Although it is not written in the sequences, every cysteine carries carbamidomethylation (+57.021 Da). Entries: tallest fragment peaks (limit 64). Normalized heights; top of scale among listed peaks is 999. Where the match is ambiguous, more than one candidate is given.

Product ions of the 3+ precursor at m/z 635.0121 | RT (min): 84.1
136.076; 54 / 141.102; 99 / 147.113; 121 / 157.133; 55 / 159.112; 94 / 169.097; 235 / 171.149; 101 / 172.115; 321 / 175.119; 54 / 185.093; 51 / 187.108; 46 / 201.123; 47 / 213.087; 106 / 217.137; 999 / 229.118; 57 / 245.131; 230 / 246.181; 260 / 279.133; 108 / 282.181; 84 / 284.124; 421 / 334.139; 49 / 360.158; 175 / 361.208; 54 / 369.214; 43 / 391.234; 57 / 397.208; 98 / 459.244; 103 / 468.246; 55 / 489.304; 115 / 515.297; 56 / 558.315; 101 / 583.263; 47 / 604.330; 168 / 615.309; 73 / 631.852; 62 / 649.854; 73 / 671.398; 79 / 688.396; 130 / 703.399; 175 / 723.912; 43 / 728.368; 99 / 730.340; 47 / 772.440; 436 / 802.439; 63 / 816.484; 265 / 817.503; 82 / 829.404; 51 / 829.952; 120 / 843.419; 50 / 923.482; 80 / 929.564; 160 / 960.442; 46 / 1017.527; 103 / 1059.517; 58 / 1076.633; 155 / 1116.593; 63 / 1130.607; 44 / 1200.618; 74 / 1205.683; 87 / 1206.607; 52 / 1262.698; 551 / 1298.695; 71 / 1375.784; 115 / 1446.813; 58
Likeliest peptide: MLDPAIGEFILVDKDVK [0.99]
Modified residues: none
Molecular formula: C87H143N19O26S
Share of listed intensity explained: 72%
Bonds covered: 15 of 16
Source protein: Fructose-1,6-bisphosphatase 1 (FBP1, P09467)
Matched peaks:
* 141.10 = int. PA-CO
* 147.11 = y1
* 169.10 = int. PA
* 185.09 = int. DP-CO
* 201.12 = int. LD-CO
* 213.09 = int. DP
* 217.14 = a2
* 229.12 = int. LD
* 245.13 = b2
* 246.18 = y2
* 282.18 = int. PAI
* 284.12 = int. DPA
* 334.14 = int. GEF
* 360.16 = b3
* 361.21 = y3
* 397.21 = int. LDPA
* 468.25 = int. PAIGE
* 489.30 = y4
* 515.30 = y14+++
* 604.33 = y5
* 615.31 = int. PAIGEF
* 631.85 = y11++
* 688.40 = y12++
* 703.40 = y6
* 723.91 = y13++
* 772.44 = y14++
* 816.48 = y7
* 829.95 = y15++
* 929.56 = y8
* 1076.63 = y9
* 1205.68 = y10
* 1262.70 = y11
* 1375.78 = y12
* 1446.81 = y13

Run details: Source species: Homo sapiens. Conditions of this sample: material: lung tissue; clinical group: lung adenocarcinoma tumor; method: nanoLC-MS/MS, Q Exactive Plus, data-dependent, label-free. Fragmentation by HCD.